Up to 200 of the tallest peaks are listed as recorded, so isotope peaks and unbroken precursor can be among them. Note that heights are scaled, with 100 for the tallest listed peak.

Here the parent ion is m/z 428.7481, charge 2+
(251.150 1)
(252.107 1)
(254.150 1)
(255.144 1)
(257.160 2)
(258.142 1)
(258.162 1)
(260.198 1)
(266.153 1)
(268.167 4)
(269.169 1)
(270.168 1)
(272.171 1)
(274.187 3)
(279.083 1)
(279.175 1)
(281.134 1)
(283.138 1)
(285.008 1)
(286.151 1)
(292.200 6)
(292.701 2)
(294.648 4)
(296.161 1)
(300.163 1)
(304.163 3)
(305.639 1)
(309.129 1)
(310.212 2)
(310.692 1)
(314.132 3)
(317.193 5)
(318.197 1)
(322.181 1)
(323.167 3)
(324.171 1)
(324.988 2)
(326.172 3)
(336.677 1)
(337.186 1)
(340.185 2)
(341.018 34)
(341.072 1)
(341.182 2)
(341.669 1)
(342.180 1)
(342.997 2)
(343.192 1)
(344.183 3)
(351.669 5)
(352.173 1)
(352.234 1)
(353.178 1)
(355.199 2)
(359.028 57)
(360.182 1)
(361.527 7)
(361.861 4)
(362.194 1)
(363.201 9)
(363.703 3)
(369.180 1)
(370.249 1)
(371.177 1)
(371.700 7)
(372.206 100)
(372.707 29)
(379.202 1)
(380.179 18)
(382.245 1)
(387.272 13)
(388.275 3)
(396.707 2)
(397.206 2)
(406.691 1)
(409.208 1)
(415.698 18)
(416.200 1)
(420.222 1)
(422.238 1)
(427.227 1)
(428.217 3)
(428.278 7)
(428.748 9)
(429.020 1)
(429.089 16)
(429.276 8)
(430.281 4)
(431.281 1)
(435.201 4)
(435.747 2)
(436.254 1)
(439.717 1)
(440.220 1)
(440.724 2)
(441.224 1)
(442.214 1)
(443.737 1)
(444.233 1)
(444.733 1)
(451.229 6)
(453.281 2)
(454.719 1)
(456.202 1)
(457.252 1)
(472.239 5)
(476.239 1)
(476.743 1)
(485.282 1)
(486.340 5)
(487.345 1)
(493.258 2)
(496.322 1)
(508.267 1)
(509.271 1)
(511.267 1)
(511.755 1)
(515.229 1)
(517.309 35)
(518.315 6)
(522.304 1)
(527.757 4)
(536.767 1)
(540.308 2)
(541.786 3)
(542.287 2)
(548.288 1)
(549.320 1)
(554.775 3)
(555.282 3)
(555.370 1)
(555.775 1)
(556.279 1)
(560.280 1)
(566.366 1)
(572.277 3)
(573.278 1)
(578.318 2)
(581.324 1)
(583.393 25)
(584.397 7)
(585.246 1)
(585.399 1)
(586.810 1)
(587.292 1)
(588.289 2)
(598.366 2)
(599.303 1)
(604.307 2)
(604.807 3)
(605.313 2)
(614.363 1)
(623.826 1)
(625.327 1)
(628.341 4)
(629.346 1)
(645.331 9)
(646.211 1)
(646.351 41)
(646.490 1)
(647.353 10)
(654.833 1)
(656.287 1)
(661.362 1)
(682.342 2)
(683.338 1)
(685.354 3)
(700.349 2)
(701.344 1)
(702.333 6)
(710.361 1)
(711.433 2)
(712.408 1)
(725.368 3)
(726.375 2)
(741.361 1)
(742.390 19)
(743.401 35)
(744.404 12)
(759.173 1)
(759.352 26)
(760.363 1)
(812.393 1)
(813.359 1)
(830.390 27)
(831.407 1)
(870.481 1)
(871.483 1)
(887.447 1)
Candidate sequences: {"LPESLAAR": "90%"}
Molecular formula: C37H65N11O12
Backbone bonds with an ion: 4 of 7
Source protein: Polyketide synthase type I (MXAN_4526, Q1D3S9)
Residues: 1117-1124
Taxon: Myxococcus xanthus
Fragment annotation: 317.19 -> y3 | 517.31 -> y5 | 646.35 -> y6 | 743.40 -> y7 | 372.21 -> y7++ | 340.19 -> b3 | 540.31 -> b5 | 300.16 -> y3-NH3 | 628.34 -> y6-H2O | 363.20 -> y7-H2O++ | 409.21 -> b4-H2O | 428.75 -> p++ | 314.13 -> int PES | 318.20 -> y3 M+1 | 363.70 -> y7-H2O++ M+1 | 372.71 -> y7++ M+1 | 518.32 -> y5 M+1 | 629.35 -> y6-H2O M+1 | 647.35 -> y6 M+1 | 744.40 -> y7 M+1

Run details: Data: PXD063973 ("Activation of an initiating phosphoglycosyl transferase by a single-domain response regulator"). Source organism: Myxococcus xanthus DK 1622. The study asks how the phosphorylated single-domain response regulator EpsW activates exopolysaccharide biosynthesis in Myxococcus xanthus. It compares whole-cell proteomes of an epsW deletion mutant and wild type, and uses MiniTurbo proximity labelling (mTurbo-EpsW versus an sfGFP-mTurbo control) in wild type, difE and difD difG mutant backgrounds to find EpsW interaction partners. Sample conditions: strain: DK1622 background; material: cells. The digest was prepared with trypsin. The peptide ions were fragmented by HCD; the mass spectrometer was Orbitrap Exploris 480.